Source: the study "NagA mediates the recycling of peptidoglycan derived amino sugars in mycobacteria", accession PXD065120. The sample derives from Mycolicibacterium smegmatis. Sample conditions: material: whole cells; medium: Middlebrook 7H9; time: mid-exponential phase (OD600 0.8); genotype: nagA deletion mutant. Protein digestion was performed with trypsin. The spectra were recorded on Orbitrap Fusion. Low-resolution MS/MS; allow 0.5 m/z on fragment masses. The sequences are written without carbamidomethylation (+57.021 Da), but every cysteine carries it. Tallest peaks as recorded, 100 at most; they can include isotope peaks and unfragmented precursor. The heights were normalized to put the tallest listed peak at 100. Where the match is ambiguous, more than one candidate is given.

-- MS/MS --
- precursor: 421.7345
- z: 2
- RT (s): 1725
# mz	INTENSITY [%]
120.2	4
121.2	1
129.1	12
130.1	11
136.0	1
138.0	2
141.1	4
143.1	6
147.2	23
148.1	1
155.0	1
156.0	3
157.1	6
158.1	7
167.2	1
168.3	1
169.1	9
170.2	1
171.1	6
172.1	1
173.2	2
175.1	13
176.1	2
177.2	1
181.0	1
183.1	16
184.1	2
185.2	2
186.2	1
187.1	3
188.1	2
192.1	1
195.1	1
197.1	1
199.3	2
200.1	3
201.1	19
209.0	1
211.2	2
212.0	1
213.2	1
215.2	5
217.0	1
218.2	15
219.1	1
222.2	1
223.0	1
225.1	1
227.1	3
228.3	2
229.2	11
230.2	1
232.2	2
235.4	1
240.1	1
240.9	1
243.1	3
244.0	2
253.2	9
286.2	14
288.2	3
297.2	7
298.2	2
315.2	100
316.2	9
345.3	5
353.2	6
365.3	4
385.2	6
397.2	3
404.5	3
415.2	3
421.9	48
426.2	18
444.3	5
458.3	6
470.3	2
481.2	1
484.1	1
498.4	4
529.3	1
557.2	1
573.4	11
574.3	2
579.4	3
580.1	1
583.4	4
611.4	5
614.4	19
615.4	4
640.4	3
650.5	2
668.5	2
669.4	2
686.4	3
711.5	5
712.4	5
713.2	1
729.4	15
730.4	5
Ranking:
1. LDGLEPAK (99%)
Modified residues: none; Monoisotopic mass: 841.4545 Da; Share of listed intensity explained: 47%; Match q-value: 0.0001; Precursor neutral mass: 841.454 Da; Residues the ladder does not order: none
Peaks accounted for: 147.2 y1, 218.2 y2, 315.2 y3, 444.3 y4, 614.4 y6, 729.4 y7, 229.2 b2, 286.2 b3, 129.1 y1-18, 200.1 y2-18, 297.2 y3-18, 426.2 y4-18, 711.5 y7-18, 201.1 a2 or y2-17, 615.4 y6 isotope, 730.4 y7 isotope